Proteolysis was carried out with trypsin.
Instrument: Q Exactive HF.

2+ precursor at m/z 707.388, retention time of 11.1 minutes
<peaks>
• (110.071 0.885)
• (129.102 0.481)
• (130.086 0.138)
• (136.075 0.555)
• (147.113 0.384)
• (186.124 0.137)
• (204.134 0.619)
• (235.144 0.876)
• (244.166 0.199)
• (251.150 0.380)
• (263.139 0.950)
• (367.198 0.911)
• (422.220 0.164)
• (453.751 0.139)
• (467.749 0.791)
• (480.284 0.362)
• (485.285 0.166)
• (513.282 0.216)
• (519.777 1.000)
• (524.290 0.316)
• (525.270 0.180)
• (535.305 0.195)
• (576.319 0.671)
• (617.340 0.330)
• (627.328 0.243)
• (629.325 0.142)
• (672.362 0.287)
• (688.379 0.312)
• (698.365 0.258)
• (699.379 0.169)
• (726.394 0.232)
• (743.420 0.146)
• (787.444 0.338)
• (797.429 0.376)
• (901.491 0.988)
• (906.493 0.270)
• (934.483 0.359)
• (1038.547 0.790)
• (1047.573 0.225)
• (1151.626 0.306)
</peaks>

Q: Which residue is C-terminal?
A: Lysine, i.e. K.

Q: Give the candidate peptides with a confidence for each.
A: YVIHNVAHLYGK 99%

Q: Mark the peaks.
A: 519.777 (y9++), 901.491 (y8), 263.139 (b2), 367.198 (y3), 110.071 (Imm-H), 235.144 (a2), 467.749 (b8++), 1038.547 (y9), 576.319 (y10++), 204.134 (y2), 136.075 (Imm-Y), 129.102 (y1-H2O), 147.113 (y1), 251.150 (IH internal), 797.429 (b7), 480.284 (y4), 934.483 (b8), 787.444 (y7), 617.340 (y5), 524.290 (b9++), 688.379 (y6), 1151.626 (y10), 906.493 (a8), 627.328 (b5), 726.394 (b6), 1047.573 (b9), 513.282 (b4), 485.285 (a4), 130.086 (y1-NH3), 186.124 (y2-H2O)

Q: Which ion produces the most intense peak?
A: m/z 519.777 = y9++; the last 9 residues (HNVAHLYGK), charge 2+.

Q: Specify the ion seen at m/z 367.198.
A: The ion at m/z 367.198 is y3, corresponding to the last 3 residues (YGK), charge 1+.

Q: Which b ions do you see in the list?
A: b2, b4, b5, b6, b7, b8 and b9.